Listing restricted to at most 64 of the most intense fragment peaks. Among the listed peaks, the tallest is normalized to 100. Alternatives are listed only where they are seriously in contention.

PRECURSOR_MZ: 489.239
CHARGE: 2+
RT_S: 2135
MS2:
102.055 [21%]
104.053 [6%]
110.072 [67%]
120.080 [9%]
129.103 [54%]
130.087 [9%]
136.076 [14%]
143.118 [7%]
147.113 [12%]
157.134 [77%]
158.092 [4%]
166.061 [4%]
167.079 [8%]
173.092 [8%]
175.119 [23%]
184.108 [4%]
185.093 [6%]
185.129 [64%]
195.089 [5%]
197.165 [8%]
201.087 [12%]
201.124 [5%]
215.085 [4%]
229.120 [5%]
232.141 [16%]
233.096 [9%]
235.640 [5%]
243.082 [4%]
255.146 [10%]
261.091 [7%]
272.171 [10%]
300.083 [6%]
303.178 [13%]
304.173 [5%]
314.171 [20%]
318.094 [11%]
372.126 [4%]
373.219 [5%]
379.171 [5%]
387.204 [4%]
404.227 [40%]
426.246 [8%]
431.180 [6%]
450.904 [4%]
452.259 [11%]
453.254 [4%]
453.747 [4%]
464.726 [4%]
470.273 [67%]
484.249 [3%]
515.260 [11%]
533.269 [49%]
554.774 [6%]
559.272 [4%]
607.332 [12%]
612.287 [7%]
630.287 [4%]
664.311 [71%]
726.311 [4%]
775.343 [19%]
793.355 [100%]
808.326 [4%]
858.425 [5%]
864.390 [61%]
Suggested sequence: LAEMETAGR
Confidence in the match: 0.99
Modified residues: none; Share of listed intensity explained: 59%; Backbone bonds with an ion: 8 of 8; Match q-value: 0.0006; Order not shown by the fragments: none
Fragment matches: [(175.12, "y1"), (232.14, "y2"), (303.18, "y3"), (404.23, "y4"), (533.27, "y5"), (664.31, "y6"), (793.36, "y7"), (864.39, "y8"), (185.13, "b2"), (314.17, "b3"), (158.09, "y1-NH3"), (387.20, "y4-NH3"), (515.26, "y5-H2O"), (775.34, "y7-H2O"), (157.13, "a2"), (173.09, "internal TA"), (201.09, "internal AE"), (233.10, "internal EM-CO"), (243.08, "internal EM-H2O"), (261.09, "internal EM"), (102.06, "immonium E"), (104.05, "immonium M")]
Probably co-isolated: KLDSDLEGHPTPR (3+, m/z 488.92): y2 272.17, y3 373.22, y4 470.27, b5 559.27, y5 607.33, b8 858.43

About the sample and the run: Sample origin: Bombyx mori. Sample conditions: material: whole animal; time: pupa, day 3 post-pupation; stage: pupa. Digestion protease: trypsin. Acquisition: HCD on Orbitrap Exploris 480.